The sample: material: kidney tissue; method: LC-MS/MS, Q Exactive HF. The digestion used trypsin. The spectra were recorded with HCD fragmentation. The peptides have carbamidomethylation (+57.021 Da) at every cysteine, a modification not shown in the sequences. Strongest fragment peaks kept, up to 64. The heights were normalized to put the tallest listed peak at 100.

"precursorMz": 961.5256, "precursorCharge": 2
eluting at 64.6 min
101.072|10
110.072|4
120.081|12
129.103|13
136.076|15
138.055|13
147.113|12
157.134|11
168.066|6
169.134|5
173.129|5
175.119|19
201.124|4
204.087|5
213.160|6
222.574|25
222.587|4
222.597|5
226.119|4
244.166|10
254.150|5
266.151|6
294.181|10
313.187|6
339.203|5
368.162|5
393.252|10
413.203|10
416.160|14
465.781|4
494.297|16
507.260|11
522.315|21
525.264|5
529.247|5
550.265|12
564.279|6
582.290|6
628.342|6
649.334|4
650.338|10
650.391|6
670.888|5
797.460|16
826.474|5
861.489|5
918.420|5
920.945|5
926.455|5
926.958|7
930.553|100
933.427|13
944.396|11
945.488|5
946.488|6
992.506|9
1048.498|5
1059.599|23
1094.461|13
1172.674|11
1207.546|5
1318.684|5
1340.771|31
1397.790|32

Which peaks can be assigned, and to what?
930.553 -> y8+; 1397.790 -> y13+; 1340.771 -> y12+; 1059.599 -> y9+; 522.315 -> y4+; 175.119 -> y1+; 797.460 -> y15++; 1172.674 -> y10+; 507.260 -> b6-H2O+; 992.506 -> b11+; 564.279 -> b7-H2O+; 582.290 -> b7+; 525.264 -> b6+; 339.203 -> internal GPAL; 254.150 -> internal GPV; 861.489 -> y17++; 670.888 -> y12++; 226.119 -> internal AGP; 110.072 -> immonium H

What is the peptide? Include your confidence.
#1 EAAGPVGPALEPPTLPLHR, probability 99%

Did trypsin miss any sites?
None.